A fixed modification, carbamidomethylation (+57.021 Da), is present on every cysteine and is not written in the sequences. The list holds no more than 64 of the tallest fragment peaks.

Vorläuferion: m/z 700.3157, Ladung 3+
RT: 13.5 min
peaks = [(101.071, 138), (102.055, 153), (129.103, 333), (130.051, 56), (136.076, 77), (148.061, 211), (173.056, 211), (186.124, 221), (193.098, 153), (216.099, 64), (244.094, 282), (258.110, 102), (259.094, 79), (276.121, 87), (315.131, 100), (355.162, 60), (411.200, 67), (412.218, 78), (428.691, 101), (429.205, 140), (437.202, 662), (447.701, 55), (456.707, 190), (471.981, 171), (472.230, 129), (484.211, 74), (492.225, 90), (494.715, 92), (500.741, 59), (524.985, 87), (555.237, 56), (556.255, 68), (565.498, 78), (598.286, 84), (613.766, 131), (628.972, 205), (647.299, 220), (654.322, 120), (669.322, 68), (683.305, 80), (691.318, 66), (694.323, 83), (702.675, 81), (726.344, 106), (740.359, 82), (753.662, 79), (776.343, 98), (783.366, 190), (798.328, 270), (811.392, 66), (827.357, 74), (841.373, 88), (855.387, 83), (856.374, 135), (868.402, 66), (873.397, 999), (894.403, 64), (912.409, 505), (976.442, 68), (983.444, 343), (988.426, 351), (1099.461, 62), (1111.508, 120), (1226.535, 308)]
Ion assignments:
ion	m/z
y8	873.40
y8(2+)	437.20
b10	912.41
y9	988.43
b11	983.44
b13	1226.54
b3	244.09
int. GK	186.12
y6	647.30
y1	148.06
b2	173.06
b10(2+)	456.71
b9	783.37
immonium E	102.06
b5	429.21
immonium Q	101.07
y8-NH3	856.37
b13(2+)	613.77
b8	654.32
b12	1111.51
y2-H2O	258.11
y8-NH3(2+)	428.69
int. AQD	315.13
y7	776.34
y9(2+)	494.72
b11(2+)	492.23
y2	276.12
int. PEGKGE	598.29
y8-H2O	855.39
y2-NH3	259.09
int. PEGK	412.22
y16-NH3(2+)	827.36
b12(2+)	556.26
b20(2+)	976.44
b5-H2O	411.20
b10-H2O	894.40
a3	216.10
y10-NH3	1099.46
int. PGAE	355.16
y1-H2O	130.05
b10-H2O(2+)	447.70
Candidate: DGAGKPGAEEAQDPEGKGEQE
Certainty: 99%
Elemental formula: C84H131N25O38
Monoisotopic mass: 2097.9087 Da
Precursor mass error: +7.9 ppm
Bonds covered: 13 of 20
Species: Homo sapiens
Neutral mass: 2097.925 Da

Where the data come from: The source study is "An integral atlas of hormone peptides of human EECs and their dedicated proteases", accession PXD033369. The sample originates from Homo sapiens. Sample conditions: genotype: wild type. Protease digestion: not performed. Mass spectrometer: Orbitrap Exploris 480.